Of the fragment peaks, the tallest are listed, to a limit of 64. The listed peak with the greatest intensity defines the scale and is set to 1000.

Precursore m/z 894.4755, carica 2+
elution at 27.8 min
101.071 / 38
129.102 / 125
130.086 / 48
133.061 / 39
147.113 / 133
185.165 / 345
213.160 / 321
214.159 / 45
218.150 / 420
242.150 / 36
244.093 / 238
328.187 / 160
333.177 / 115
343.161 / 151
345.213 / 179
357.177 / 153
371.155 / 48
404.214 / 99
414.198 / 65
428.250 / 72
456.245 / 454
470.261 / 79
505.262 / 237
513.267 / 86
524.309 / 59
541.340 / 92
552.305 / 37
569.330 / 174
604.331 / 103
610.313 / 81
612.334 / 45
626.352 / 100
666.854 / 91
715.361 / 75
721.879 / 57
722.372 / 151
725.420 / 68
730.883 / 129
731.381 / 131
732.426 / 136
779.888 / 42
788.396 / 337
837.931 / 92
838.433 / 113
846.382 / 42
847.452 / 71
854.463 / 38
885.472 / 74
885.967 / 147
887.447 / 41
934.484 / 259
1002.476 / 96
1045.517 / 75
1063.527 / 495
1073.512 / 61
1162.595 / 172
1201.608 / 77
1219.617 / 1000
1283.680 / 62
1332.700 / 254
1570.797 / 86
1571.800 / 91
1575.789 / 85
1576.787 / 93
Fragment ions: 1219.617 = y12, 1063.527 = y10, 456.245 = b4, 218.150 = y2, 185.165 = a2, 788.396 = y15^2, 213.160 = b2, 934.484 = y9, 1332.700 = y13, 244.093 = internal DQ, 505.262 = y5, 569.330 = b5, 1162.595 = y11, 328.187 = b3, 357.177 = internal DQL, 343.161 = internal VDQ, 722.372 = y14-NH3^2, 885.967 = p-NH3^2, 732.426 = y7, 147.113 = y1, 731.381 = y14^2 isotope, 730.883 = y14^2, 129.102 = y1-H2O, 333.177 = y3, 838.433 = y16^2 isotope, 604.331 = y6, 626.352 = b6, 404.214 = y4, 1576.787 = y15 isotope, 837.931 = y16^2, 1571.800 = b15 isotope, 666.854 = y13^2, 1570.797 = b15, 1575.789 = y15, 610.313 = y12^2, 1201.608 = y12-H2O, 1045.517 = y10-H2O, 885.472 = p-H2O^2, 428.250 = a4, 847.452 = y8, 725.420 = b7, 414.198 = internal DQLG, 1283.680 = b12, 721.879 = y14-H2O^2, 130.086 = y1-NH3, 779.888 = y15-NH3^2, 854.463 = b8, 101.071 = immonium Q, 552.305 = b5-NH3, 242.150 = internal QL
Best hit: IVDQLGVESDKVTADAK
How sure: 99%
Mods: none; Precursor error: +2.9 ppm; Matched intensity: 89%; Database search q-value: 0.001; From protein: Acyl carrier protein (acpP, B2UQS2); Protein positions: 14-30; Organism: Akkermansia muciniphila; Observed mass: 1786.936 Da; Order not fixed by the main ion series: none

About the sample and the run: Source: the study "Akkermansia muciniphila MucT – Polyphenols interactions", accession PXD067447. Organism of origin: Akkermansia muciniphila ATCC BAA-835. Sample conditions: strain: MucT (ATCC BAA-835); material: cells; medium: basal medium; treatment: vehicle control; time: 12 h. Protease: trypsin. Instrument = Orbitrap Exploris 480; fragmentation = HCD.